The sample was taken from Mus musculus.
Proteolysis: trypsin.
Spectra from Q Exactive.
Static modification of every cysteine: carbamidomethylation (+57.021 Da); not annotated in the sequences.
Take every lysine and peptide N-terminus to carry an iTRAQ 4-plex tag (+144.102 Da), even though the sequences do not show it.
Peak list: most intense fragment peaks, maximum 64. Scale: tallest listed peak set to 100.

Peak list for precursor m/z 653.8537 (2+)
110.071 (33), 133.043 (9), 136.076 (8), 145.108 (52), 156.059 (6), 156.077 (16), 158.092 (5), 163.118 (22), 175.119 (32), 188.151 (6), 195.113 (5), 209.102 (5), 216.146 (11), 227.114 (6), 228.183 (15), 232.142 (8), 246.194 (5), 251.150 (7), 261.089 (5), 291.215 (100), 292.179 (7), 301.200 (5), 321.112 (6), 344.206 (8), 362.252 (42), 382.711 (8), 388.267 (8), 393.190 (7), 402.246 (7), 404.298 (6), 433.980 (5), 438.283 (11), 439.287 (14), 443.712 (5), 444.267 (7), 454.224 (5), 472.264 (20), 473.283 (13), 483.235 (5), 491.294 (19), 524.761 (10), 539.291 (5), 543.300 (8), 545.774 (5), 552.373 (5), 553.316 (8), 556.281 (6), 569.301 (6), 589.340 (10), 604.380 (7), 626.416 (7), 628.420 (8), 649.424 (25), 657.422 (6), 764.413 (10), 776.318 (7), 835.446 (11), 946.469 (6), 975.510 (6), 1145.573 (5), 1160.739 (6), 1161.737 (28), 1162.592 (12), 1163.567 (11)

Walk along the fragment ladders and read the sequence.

The precursor ion at m/z 653.8537 carries charge 2+, so its neutral mass is 1305.693 Da.

y-ion series, C-terminus onward, starting at 19.018 (water plus a proton):
y1 291.215: +272.197 = K(+144.10)
y2 362.252: +71.037 = A
y3 491.294: +129.042 = E
y4 604.380: +113.086 = L/I
y5 764.413: +160.033 = C(+57.02)
y6 835.446: +71.033 = A
The whole peptide (MH+) lies 471.25 above the last y ion, matching a gap (residues unknown)

The b series goes from the N-terminus, and its starting value is a proton (1.007):
b1 216.146: +215.139 = A with the terminal +144.10
b2 344.206: +128.060 = Q
b3 472.264: +128.058 = Q
b4 543.300: +71.036 = A

Matched peptide: AQQACIEAK. Calculated mass: 1305.695 Da. Telling L from I takes more than these masses.

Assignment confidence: 0.99
Interpreted peaks: 291.215 y1, 145.108 whole tag, 362.252 y2, 472.264 b3, 491.294 y3, 473.283 y3-H2O, 835.446 y6, 216.146 b1, 764.413 y5, 133.043 imm. C(cam), 344.206 b2, 382.711 y5++, 543.300 b4, 444.267 a3, 604.380 y4, 946.469 y7-NH3, 188.151 a1